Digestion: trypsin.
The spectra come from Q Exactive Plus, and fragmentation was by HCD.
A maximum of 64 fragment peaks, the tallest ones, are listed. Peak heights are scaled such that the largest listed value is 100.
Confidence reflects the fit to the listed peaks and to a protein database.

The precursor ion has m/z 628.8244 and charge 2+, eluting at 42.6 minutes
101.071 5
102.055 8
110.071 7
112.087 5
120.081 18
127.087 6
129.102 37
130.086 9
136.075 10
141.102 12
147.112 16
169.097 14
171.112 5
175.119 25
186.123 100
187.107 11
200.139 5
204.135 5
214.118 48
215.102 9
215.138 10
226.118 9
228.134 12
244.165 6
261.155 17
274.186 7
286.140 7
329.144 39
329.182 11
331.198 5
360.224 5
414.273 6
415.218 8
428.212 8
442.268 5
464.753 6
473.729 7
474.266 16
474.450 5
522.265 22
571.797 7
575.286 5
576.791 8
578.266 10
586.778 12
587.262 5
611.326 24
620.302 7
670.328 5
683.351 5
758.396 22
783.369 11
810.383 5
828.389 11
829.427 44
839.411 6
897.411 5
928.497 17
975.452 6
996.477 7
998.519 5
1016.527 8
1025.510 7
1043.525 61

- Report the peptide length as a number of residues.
  It has 12 residues.

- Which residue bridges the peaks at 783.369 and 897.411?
  The spacing comes out at 114.042. That corresponds to asparagine (N), residue mass 114.043.

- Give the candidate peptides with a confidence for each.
  NVDVAFHNVGGK
Confidence: 99%

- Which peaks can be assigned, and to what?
  imm(H) = 110.071, imm(F) = 120.081, y1-H2O = 129.102, y1-NH3 = 130.086, y1 = 147.112, int VA = 171.112, a2 = 186.123, y2-NH3 = 187.107, y2 = 204.135, b2 = 214.118, int VD = 215.102, y3 = 261.155, int DVA = 286.140, b3 = 329.144, y4 = 360.224, y8++ = 415.218, b4 = 428.212, y9++ = 464.753, y5 = 474.266, y10++ = 522.265, y11++ = 571.797, y6 = 611.326, parent-NH3++ = 620.302, y7 = 758.396, b7 = 783.369, y8 = 829.427, b8 = 897.411, y9 = 928.497, b9 = 996.477, y10-H2O = 1025.510, y10 = 1043.525

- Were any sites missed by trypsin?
  There are none.